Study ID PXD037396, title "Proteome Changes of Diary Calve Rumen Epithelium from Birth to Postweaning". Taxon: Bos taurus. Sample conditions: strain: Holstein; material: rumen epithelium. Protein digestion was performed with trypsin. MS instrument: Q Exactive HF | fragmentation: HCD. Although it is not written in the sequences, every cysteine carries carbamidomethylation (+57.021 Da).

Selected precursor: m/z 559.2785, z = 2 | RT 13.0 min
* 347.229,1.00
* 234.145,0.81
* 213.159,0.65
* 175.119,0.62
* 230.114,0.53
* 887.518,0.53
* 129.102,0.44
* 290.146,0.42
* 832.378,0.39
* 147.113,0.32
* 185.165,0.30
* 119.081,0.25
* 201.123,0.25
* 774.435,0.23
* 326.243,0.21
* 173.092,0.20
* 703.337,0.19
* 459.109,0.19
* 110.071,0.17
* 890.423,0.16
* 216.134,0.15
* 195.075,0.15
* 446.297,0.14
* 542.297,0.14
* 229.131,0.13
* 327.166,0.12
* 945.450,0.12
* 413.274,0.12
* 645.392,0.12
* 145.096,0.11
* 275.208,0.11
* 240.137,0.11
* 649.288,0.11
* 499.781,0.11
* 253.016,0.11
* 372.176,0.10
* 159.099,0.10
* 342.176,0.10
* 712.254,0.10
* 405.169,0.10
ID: TAIEEAQAER, 90%
Modifications: none; Molecular formula: C45H76N14O19; Precursor mass error: +1.2 ppm; Share of listed intensity explained: 15%; Order taken from the database: T1-A2, E5-E9
What each peak is: 175.119 -> y1, 832.378 -> y7, 173.092 -> b2, 703.337 -> y6, 145.096 -> a2